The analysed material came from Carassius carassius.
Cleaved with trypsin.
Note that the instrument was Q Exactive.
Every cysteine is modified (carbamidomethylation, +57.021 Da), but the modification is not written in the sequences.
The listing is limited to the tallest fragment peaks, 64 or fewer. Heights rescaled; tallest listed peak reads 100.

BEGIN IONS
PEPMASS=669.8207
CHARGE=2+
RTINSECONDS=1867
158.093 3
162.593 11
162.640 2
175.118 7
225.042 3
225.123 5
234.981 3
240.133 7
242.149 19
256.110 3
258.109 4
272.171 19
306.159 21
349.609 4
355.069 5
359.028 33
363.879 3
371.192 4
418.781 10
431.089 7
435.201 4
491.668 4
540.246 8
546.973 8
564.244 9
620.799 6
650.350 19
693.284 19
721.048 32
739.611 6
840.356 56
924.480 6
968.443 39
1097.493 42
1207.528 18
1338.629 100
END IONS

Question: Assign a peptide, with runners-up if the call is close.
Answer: LQEKFEEEMR 0.99

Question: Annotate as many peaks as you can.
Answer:
| m/z | ion |
|---|---|
| 1338.629 | prec |
| 840.356 | y6 |
| 1097.493 | y8 |
| 968.443 | y7 |
| 306.159 | y2 |
| 693.284 | y5 |
| 242.149 | b2 |
| 1207.528 | y9-H2O |
| 564.244 | y4 |
| 540.246 | y8-H2O++ |
| 175.118 | y1 |
| 225.123 | b2-NH3 |
| 435.201 | y3 |
| 371.192 | b3 |
| 258.109 | QE internal |
| 158.093 | y1-NH3 |